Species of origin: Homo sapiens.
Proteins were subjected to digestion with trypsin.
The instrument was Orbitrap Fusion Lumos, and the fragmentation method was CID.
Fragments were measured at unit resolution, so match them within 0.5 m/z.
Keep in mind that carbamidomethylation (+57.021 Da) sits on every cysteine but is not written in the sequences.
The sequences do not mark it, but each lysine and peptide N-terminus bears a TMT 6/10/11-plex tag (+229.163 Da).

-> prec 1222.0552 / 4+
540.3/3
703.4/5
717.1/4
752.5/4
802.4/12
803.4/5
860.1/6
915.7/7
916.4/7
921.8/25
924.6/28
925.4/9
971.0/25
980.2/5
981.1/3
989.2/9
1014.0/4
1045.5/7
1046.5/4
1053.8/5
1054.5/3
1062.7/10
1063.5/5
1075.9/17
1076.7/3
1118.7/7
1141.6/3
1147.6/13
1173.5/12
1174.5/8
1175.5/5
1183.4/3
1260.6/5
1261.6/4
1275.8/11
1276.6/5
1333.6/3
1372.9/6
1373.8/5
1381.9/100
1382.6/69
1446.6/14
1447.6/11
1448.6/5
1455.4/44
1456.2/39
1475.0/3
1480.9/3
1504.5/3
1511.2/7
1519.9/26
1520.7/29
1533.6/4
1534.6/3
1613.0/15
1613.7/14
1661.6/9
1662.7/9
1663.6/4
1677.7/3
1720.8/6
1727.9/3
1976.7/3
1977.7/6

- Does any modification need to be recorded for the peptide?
  None.

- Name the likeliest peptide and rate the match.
  1. YFYVNEQSGESQWEFPDGEEEEEESQAQENRDETLAK (secure, 99%)

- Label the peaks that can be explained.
  - b2, 540.3
- b3, 703.4
- y11^2, 752.5
- b4, 802.4
- b4 13C, 803.4
- y13^2, 860.1
- b5, 916.4
- y22^3, 921.8
- y14^2 or b13^2, 924.6
- y15^2 or b14^2, 989.2
- b6, 1045.5
- b6 13C, 1046.5
- b15^2, 1062.7
- y25^3, 1075.9
- y27^3, 1147.6
- b7, 1173.5
- b7 13C, 1174.5
- b8, 1260.6
- y20^2, 1275.8
- y21^2, 1333.6
- y22^2, 1381.9
- b10, 1446.6
- b10 13C, 1447.6
- y23^2 or b22^2, 1455.4
- y24^2 or b23^2, 1519.9
- b11, 1533.6
- b11 13C, 1534.6
- y25^2, 1613.0
- y12-H2O, 1613.7
- b12, 1661.6
- b12 13C, 1662.7

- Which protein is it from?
  Formin-binding protein 4 (FNBP4, Q8N3X1), residues 612 to 648.

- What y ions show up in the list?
  y11, y13, y20, y21, y22, y25 and y27.